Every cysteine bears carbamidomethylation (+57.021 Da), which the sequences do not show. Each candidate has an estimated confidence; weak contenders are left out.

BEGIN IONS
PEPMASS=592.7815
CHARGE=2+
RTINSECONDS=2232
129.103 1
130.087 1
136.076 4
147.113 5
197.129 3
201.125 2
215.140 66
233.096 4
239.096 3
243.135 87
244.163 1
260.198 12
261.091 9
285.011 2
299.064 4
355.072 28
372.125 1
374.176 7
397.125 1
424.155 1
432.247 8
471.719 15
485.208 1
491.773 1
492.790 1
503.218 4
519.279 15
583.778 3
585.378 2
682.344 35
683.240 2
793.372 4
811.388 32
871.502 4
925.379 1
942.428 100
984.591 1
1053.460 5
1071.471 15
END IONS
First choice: LEMEYSGDLK
P(correct): 99%
Matched intensity: 88%; From protein: Pre-mRNA-processing factor 39 (PRPF39, Q86UA1); Protein positions: 534-543; Species: Homo sapiens; Measured neutral mass: 1183.548 Da
Explained peaks: y1 (147.11), y2 (260.20), y4 (432.25), y5 (519.28), y6 (682.34), y7 (811.39), y8 (942.43), y8++ (471.72), y9 (1071.47), b2 (243.14), b3 (374.18), b4 (503.22), y1-H2O (129.10), y1-NH3 (130.09), y7-H2O (793.37), y9-H2O (1053.46), b4-H2O (485.21), a2 (215.14), p-H2O++ (583.78), int. EM-CO (233.10), int. EM (261.09), int. MEY (424.16), immonium Y (136.08)

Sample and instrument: Source species: Homo sapiens. Fragmentation was carried out by HCD.